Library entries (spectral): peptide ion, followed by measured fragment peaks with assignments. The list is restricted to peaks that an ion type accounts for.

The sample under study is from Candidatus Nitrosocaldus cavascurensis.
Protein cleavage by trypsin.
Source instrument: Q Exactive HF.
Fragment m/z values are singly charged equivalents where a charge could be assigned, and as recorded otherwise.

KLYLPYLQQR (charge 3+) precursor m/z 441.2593
<136.076, 721> (immonium Y)
<175.119, 236> (y1)
<233.128, 139> (int(PY-CO))
<242.149, 56> (int(LQ))
<249.158, 97> (int(LY-CO))
<261.123, 115> (int(PY))
<272.663, 57> (y4^2)
<277.154, 121> (int(LY))
<286.151, 93> (y2-NH3)
<303.177, 221> (y2)
<405.249, 107> (b3)
<413.225, 109> (y3-H2O)
<414.208, 195> (y3-NH3)
<431.236, 996> (y3)
<490.338, 165> (a4)
<518.334, 865> (b4)
<527.292, 73> (y4-NH3)
<544.320, 1000> (y4)
<587.389, 83> (a5)
<615.387, 271> (b5)
<707.382, 369> (y5)
<750.451, 126> (a6)
<778.449, 280> (b6)
<804.436, 97> (y6)
ID confidence: high, 99%

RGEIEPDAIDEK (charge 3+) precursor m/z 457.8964
<102.055, 673> (immonium E)
<129.102, 208> (y1-H2O)
<147.113, 161> (y1)
<213.087, 212> (int(PD))
<258.145, 248> (y2-H2O)
<276.155, 317> (y2)
<284.124, 214> (int(PDA))
<343.172, 864> (b3)
<391.182, 302> (y3)
<428.261, 333> (a4)
<456.257, 1000> (b4)
<504.265, 129> (y4)
<512.235, 222> (int(PDAID))
<557.304, 786> (a5)
<575.303, 298> (y5)
<585.299, 912> (b5)
<690.330, 336> (y6)
<787.382, 822> (y7)
ID confidence: high, 99%

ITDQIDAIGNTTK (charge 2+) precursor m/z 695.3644
<101.071, 99> (immonium Q)
<187.144, 336> (a2)
<197.128, 66> (b2-H2O)
<215.139, 331> (b2)
<217.082, 59> (int(TD))
<244.093, 205> (int(DQ))
<248.160, 67> (y2)
<312.155, 89> (b3-H2O)
<330.166, 54> (b3)
<345.140, 236> (int(TDQ))
<349.208, 64> (y3)
<430.230, 49> (a4)
<458.224, 280> (b4)
<463.252, 62> (y4)
<520.272, 452> (y5)
<633.356, 239> (y6)
<704.393, 284> (y7)
<802.399, 46> (y8-NH3)
<819.420, 1000> (y8)
<932.504, 450> (y9)
<1043.536, 129> (y10-NH3)
<1060.563, 88> (y10)
<1175.589, 391> (y11)
<1276.636, 147> (y12)
ID confidence: high, 99%

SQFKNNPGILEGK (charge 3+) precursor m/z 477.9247
<120.081, 301> (immonium F)
<129.102, 599> (y1-H2O)
<130.086, 103> (y1-NH3)
<147.113, 151> (y1)
<155.082, 77> (int(PG))
<186.124, 91> (y2-H2O)
<199.072, 70> (b2-NH3)
<204.134, 425> (y2)
<216.098, 416> (b2)
<243.145, 75> (int(KN))
<268.165, 76> (int(PGI))
<276.171, 96> (int(FK))
<315.166, 181> (y3-H2O)
<333.176, 223> (y3)
<446.261, 436> (y4)
<559.345, 216> (y5)
<616.368, 355> (y6)
<702.319, 72> (b6-NH3)
<713.419, 1000> (y7)
<719.346, 172> (b6)
<941.503, 140> (y9)
<1216.669, 156> (y11)
ID confidence: high, 99%

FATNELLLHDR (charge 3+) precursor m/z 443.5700
<102.055, 16> (immonium E)
<110.071, 26> (immonium H)
<120.081, 1000> (immonium F)
<145.097, 20> (int(AT-CO))
<173.092, 19> (int(AT))
<175.119, 129> (y1)
<191.118, 273> (a2)
<214.106, 35> (y3^2)
<216.098, 110> (int(TN))
<219.113, 97> (b2)
<226.082, 26> (int(NE-H2O))
<244.093, 61> (int(NE))
<270.648, 23> (y4^2)
<290.146, 63> (y2)
<345.140, 87> (int(TNE))
<357.177, 42> (int(NEL))
<410.177, 16> (y3-NH3)
<416.176, 27> (int(ATNE))
<427.205, 243> (y3)
<458.224, 35> (int(TNEL))
<540.289, 318> (y4)
<653.373, 362> (y5)
<766.457, 227> (y6)
<877.489, 63> (y7-H2O)
<895.499, 123> (y7)
<992.520, 25> (y8-NH3)
<1009.542, 124> (y8)
<1093.568, 15> (y9-NH3)
<1110.591, 81> (y9)
<1163.615, 41> (y10-H2O)
<1181.631, 44> (y10)
ID confidence: high, 99%